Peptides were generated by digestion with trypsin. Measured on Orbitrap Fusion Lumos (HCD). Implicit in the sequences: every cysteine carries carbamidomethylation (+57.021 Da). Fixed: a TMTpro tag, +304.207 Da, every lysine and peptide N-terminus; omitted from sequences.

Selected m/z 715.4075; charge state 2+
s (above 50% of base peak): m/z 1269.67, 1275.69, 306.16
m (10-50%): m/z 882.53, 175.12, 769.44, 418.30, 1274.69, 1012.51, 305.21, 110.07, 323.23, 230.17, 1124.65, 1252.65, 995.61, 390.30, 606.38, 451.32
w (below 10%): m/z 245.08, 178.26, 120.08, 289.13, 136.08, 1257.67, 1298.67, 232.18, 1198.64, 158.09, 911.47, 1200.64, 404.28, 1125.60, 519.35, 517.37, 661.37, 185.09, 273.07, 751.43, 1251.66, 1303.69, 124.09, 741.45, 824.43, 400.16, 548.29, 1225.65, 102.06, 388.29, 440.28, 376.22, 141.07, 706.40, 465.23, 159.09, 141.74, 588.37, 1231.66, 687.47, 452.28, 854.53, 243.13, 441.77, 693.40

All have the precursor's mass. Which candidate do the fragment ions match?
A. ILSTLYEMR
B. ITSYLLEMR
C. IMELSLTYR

The answer is B.

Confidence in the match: very strong
Peak assignments: 102.06 = immonium E, 136.08 = immonium Y, 158.09 = y(1)-NH3, 175.12 = y(1), 289.13 = y(2)-NH3, 305.21 = cleaved tag, 306.16 = y(2), 390.30 = a(1), 418.30 = b(1), 465.23 = internal TSYL, 519.35 = b(2), 548.29 = y(4), 588.37 = b(3)-H2O, 606.38 = b(3), 661.37 = y(5), 706.40 = precursor-H2O++, 741.45 = a(4), 751.43 = b(4)-H2O, 769.44 = b(4), 824.43 = y(6), 854.53 = a(5), 882.53 = b(5), 911.47 = y(7), 995.61 = b(6), 1012.51 = y(8), 1124.65 = b(7)